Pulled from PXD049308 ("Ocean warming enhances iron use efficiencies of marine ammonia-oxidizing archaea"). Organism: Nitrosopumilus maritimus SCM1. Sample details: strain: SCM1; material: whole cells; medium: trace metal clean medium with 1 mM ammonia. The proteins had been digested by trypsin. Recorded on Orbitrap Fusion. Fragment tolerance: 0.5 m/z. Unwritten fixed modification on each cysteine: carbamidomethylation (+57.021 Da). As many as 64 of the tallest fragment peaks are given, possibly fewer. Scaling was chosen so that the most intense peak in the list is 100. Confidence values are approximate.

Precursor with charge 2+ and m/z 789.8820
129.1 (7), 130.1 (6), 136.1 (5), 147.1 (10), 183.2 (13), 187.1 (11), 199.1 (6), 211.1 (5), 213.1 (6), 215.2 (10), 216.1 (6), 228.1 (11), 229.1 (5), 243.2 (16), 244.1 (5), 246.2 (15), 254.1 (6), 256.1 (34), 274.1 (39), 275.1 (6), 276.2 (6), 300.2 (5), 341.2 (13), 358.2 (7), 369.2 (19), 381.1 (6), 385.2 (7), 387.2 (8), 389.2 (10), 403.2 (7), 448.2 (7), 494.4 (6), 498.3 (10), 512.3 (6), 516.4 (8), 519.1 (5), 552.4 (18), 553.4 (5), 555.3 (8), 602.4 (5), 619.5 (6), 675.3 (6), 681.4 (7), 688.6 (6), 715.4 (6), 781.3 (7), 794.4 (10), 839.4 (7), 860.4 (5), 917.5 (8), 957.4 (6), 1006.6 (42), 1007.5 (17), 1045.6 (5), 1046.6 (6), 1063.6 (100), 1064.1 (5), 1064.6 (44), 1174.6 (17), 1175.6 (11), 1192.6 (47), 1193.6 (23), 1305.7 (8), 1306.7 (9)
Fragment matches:
147.1,y1 +K
276.2,y2 +E
389.2,y3 +L
552.4,y4 +Y
681.4,y5 +E
794.4,y6 +L
1006.6,y8 +PD
1063.6,y9 +G
1192.6,y10 +E
1305.7,y11 +L
274.1,b3 +DGT
387.2,b4 +L
516.4,b5 +E
129.1,y1-H2O
1045.6,y9-H2O
1046.6,y9-NH3
1174.6,y10-H2O
256.1,b3-H2O
369.2,b4-H2O
498.3,b5-H2O
555.3,b6-H2O
246.2,a3
136.1,imm Y
553.4,y4 M+1
1007.5,y8 M+1
1193.6,y10 M+1
Proposed sequence: DGTLEGPDLEYLEK (very strong)
Modified residues: none | Bond coverage: 10 of 13 | From protein: 1-(5-phosphoribosyl)-5-[(5-phosphoribosylamino)methylideneamino] imidazole-4-carboxamide isomerase (hisA, A9A5X1) | Location: 170-183 | Organism: Nitrosopumilus maritimus | Precursor neutral mass: 1577.749 Da